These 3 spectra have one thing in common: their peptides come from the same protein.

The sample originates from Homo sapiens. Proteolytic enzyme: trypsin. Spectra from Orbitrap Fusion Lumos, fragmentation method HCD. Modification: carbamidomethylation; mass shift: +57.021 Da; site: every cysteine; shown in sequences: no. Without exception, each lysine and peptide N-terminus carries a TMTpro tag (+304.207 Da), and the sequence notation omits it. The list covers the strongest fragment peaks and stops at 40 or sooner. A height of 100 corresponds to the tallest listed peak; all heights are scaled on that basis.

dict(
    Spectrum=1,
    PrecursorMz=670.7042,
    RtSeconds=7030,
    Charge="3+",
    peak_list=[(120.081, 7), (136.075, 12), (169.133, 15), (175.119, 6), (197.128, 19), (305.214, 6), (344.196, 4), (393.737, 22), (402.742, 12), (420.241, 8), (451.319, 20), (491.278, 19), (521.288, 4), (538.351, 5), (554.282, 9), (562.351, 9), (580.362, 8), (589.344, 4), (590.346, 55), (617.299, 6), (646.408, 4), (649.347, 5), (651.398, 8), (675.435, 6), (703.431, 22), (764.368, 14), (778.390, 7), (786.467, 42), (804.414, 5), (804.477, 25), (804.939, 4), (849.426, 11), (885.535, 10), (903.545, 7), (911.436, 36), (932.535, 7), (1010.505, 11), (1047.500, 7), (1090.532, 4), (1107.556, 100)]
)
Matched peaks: imm. F (120.08); internal VP-CO (169.13); y1+ (175.12); internal VP (197.13); tag ion (305.21); internal PVF (344.20); b1+ (420.24); b2+ (491.28); y9++ (554.28); a3+ (562.35); b3+ (590.35); y5+ (617.30); a4+ (675.44); b4+ (703.43); y6+ (764.37); b5-H2O+ (786.47); b5+ (804.48); b6-H2O+ (885.54); b6+ (903.55); y7+ (911.44); y8+ (1010.51); y9-NH3+ (1090.53); y9+ (1107.56)
Top candidate: DAVITVPVFFNQAER (0.99)

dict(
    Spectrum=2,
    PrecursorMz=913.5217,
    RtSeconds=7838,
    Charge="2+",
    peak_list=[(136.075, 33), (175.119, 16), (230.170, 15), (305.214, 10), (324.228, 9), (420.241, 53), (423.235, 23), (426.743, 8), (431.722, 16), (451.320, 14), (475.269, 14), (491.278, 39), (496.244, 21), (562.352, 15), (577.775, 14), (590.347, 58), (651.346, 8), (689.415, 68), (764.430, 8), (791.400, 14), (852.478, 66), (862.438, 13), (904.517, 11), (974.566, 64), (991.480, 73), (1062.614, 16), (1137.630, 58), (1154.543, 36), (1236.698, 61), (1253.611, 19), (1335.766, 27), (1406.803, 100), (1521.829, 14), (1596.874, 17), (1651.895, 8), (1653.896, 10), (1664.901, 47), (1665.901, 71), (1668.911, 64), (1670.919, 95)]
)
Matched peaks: imm. Y (136.08); y1+ (175.12); tag ion (305.21); internal PIL (324.23); b1+ (420.24); y3+ (423.24); b2+ (491.28); a3+ (562.35); b3+ (590.35); y5+ (651.35); b4+ (689.42); y6+ (764.43); b5+ (852.48); precursor-H2O++ (904.52); y8+ (974.57); b7+ (1062.61); y9+ (1137.63); y10+ (1236.70); y11+ (1335.77); y12+ (1406.80)
Top candidate: DAVVYPILVEFTR (0.99)

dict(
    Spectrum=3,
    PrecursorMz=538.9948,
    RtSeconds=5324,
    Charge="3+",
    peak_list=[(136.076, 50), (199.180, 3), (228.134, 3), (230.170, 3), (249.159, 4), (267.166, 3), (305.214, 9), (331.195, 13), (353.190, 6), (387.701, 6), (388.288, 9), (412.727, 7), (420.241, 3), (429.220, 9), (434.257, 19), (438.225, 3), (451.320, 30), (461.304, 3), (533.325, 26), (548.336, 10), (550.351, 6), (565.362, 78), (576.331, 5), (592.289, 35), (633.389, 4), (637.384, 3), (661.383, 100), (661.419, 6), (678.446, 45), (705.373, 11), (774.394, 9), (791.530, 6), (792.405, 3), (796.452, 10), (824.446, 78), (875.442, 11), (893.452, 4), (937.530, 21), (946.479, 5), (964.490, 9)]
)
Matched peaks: imm. Y (136.08); internal VQ (228.13); tag ion (305.21); b1+ (434.26); y1+ (451.32); b2+ (533.33); y2-NH3+ (548.34); y2+ (565.36); a3+ (633.39); b3+ (661.38); y3-NH3+ (661.42); y3+ (678.45); y4+ (791.53); a4+ (796.45); b4+ (824.45); b5+ (937.53)
Top candidate: EVQYLLNK (0.99)

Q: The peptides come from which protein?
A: Hypoxia up-regulated protein 1 (HYOU1, Q9Y4L1).

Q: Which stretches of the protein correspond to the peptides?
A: DAVITVPVFFNQAER (171-185), DAVVYPILVEFTR (439-451), EVQYLLNK (901-908).

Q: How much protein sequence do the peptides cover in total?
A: 36 of 999 residues, which is 4%.